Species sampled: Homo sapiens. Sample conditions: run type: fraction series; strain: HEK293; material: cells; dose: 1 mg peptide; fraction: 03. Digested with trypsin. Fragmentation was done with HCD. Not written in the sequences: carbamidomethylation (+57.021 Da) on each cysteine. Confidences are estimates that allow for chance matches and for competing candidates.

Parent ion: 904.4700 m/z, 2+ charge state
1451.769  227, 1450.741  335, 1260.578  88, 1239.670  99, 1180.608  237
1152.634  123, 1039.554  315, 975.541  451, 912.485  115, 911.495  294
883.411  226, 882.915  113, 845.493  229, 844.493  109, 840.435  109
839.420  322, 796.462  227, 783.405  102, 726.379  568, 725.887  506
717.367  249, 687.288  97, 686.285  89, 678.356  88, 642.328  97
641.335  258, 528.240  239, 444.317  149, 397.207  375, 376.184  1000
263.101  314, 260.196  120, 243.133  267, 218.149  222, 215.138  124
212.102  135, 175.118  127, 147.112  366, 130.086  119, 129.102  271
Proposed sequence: IENPNSLQDQSHALLK isolated at M+1
How sure: probable, 85%
Competing matches: something unlisted - unlikely, 15%
Formula: C77H127N23O27
Share of listed intensity explained: 38%
Protein's organism: Homo sapiens
Precursor neutral mass: 1806.925 Da (M+1 peak)
Interpreted peaks:
y13^2	725.887
y1	147.112
y13	1450.741
y9	1039.554
y8	911.495
y1-H2O	129.102
b2	243.133
y13-NH3^2	717.367
y7	796.462
y4	444.317
a2	215.138
y10	1152.634
y2	260.196
y1-NH3	130.086
y11	1239.670